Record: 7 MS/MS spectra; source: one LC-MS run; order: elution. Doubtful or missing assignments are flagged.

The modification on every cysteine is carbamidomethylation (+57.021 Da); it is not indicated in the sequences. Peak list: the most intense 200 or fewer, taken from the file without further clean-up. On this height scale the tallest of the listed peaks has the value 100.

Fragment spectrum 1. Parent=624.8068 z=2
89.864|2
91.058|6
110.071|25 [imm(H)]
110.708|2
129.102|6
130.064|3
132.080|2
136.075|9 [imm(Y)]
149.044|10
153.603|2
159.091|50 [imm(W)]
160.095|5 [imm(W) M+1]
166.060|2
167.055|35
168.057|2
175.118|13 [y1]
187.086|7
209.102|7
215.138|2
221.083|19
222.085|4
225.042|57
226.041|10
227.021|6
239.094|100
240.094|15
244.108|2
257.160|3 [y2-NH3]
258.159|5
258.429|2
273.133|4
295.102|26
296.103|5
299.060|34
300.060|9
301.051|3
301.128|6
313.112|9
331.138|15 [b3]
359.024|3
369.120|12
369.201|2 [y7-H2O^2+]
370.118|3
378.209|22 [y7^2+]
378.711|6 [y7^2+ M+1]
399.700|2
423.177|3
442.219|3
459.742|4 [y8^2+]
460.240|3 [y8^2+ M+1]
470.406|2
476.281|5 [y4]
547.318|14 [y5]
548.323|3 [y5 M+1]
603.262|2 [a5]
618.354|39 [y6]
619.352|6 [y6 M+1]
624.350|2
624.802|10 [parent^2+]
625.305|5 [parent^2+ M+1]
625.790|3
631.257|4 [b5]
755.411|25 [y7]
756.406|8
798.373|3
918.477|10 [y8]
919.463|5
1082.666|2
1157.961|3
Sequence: SGWYHAATTVR [99%]
Calculated mass: 1247.6047 Da | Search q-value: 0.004 | Observed mass: 1247.599 Da

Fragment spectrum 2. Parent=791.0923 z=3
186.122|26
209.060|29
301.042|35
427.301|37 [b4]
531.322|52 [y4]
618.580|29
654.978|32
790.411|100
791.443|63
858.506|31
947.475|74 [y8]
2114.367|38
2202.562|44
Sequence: KIGKPAVEPM[Oxidation]ATALTEADDRLK isolated at M+1 [60%]
Observed mass: 2370.255 Da (M+1 peak)

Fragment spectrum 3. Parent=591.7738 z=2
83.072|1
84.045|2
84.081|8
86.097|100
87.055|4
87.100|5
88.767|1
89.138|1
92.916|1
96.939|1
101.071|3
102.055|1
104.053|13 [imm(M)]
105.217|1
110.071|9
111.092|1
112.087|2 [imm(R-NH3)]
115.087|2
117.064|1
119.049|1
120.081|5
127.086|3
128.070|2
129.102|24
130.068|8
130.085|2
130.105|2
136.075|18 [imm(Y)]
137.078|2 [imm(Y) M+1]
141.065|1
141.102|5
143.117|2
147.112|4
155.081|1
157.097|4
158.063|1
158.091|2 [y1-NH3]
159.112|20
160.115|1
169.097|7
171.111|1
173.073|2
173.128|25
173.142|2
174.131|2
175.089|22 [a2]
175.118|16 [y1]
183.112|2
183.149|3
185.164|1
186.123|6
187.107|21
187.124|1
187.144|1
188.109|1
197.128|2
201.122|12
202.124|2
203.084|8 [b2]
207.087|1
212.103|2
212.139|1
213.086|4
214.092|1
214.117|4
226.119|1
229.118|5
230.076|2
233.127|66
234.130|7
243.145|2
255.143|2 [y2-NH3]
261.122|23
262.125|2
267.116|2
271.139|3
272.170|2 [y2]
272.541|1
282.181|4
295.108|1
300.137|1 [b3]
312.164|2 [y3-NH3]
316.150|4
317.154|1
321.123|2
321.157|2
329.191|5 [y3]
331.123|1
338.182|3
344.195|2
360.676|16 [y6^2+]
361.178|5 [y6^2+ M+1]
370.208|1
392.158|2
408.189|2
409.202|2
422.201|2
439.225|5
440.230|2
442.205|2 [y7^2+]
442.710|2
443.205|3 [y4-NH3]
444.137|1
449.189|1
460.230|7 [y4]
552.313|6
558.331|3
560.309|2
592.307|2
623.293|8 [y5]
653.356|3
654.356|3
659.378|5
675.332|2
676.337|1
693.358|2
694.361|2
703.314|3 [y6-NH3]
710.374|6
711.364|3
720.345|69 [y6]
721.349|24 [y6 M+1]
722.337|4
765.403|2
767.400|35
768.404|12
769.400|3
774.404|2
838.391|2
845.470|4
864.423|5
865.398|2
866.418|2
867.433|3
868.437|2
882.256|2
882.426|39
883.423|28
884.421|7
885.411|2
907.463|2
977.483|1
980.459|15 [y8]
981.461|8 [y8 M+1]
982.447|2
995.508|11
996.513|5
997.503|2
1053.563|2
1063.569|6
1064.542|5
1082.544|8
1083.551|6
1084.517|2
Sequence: MAPYPYMGPR [99%]
Calculated mass: 1181.5362 Da | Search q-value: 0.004 | Observed mass: 1181.533 Da

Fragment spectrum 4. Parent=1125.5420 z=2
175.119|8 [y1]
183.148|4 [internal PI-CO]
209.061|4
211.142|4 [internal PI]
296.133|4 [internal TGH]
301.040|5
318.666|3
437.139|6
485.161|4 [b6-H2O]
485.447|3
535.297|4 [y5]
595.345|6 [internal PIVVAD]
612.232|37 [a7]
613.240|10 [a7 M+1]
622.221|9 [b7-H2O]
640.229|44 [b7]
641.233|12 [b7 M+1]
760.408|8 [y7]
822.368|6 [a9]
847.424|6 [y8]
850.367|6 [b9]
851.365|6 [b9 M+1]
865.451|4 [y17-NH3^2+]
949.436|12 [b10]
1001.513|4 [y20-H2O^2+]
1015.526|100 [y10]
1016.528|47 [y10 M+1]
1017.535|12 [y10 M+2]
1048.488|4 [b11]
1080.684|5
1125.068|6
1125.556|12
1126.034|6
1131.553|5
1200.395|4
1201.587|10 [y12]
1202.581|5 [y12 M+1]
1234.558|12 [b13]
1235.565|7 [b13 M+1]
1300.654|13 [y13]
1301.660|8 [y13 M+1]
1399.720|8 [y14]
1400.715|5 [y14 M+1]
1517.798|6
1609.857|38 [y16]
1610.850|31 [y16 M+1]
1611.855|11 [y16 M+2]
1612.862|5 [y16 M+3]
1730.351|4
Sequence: DGGDTGHPIVVADPASPQAAAFR isolated at M+1 [90%]
Calculated mass: 2248.0873 Da | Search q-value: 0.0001 | Observed mass: 2249.069 Da (M+1 peak)

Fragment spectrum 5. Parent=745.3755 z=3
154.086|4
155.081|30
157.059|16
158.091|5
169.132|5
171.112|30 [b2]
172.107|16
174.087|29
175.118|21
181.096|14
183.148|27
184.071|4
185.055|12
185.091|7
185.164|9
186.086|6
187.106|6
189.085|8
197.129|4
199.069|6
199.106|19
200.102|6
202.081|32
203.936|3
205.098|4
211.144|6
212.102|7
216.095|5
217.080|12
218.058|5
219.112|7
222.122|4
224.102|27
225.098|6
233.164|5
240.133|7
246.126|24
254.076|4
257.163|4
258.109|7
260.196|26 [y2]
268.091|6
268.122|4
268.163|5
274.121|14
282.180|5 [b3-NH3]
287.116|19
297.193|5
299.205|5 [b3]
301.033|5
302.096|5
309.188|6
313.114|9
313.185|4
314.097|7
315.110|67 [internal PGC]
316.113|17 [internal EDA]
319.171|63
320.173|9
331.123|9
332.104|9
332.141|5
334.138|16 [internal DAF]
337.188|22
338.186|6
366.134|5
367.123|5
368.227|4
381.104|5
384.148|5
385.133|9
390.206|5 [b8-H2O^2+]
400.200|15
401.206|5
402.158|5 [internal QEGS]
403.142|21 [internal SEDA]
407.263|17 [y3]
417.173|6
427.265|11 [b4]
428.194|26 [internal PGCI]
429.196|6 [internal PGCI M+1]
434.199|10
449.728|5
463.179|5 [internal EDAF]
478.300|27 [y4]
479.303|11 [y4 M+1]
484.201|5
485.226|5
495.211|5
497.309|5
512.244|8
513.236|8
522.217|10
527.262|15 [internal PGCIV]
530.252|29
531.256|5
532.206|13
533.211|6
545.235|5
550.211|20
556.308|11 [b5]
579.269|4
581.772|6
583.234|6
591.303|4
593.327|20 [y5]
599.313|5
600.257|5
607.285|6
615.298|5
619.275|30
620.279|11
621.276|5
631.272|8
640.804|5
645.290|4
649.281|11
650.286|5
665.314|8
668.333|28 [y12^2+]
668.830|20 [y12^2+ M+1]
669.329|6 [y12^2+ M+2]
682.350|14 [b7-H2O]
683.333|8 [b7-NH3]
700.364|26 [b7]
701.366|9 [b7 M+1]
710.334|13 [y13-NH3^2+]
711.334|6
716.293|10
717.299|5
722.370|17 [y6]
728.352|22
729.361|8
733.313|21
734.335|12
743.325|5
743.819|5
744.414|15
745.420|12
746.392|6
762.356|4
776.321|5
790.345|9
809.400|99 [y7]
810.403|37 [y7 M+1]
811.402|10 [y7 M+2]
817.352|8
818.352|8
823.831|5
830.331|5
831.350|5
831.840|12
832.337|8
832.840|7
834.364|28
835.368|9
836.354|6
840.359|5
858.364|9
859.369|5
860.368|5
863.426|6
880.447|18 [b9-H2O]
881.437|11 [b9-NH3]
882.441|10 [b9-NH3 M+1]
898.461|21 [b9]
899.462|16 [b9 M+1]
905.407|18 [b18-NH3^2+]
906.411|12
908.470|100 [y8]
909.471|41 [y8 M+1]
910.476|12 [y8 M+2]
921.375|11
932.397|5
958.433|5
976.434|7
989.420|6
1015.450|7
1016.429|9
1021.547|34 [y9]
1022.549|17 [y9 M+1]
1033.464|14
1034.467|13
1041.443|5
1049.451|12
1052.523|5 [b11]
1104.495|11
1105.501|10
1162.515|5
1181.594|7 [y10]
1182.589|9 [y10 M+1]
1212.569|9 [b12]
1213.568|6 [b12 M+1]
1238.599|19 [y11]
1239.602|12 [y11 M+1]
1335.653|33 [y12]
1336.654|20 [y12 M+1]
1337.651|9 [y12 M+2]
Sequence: GIKQEGSPTPGCIVSEDAFIK isolated at M+1 [99%]
Calculated mass: 2232.1096 Da | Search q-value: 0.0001 | Observed mass: 2233.105 Da (M+1 peak)

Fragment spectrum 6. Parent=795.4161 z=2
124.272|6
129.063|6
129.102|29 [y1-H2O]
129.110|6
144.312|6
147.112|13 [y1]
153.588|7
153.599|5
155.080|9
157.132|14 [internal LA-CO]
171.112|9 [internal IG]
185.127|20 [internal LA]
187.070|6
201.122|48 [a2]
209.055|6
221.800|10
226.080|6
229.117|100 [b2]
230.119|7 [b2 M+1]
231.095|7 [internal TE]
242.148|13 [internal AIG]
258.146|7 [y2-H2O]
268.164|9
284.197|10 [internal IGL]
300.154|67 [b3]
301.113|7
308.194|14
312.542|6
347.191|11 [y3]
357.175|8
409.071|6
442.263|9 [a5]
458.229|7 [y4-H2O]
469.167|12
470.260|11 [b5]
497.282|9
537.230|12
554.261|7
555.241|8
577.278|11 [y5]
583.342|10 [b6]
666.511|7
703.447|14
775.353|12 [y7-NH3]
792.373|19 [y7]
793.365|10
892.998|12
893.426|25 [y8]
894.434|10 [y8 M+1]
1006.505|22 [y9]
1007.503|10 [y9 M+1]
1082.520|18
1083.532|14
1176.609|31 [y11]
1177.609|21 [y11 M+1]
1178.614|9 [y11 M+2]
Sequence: DLAIGLLTSQTEAEK isolated at M+1 [90%]
Calculated mass: 1587.8356 Da | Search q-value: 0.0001 | Observed mass: 1588.818 Da (M+1 peak)

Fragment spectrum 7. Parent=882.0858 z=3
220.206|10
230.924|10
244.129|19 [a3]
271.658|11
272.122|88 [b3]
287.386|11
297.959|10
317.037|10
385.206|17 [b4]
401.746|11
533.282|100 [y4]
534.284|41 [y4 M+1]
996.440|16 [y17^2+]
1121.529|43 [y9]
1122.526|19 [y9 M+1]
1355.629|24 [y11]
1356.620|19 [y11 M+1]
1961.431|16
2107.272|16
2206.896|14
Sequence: DGVILGPYEDSAAPHPTQFDPNFR isolated at M+1 [90%]
Calculated mass: 2642.2401 Da | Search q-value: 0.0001 | Observed mass: 2643.236 Da (M+1 peak)

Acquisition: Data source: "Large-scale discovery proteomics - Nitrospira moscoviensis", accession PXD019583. The sample derives from Nitrospira moscoviensis. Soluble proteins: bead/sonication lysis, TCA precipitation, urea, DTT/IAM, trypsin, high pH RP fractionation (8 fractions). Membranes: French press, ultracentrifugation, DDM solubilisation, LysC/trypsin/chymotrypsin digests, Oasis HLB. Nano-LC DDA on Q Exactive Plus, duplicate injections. Recorded for this sample: run type: fraction series; strain: M-1; genome: NZ_CP011801.1; material: cells; medium: NOB mineral salts medium with nitrite; setting: membrane bioreactor, steady state; extract: soluble protein fraction, high pH reversed-phase fractionated; fraction: high pH fraction 4. Digested with trypsin.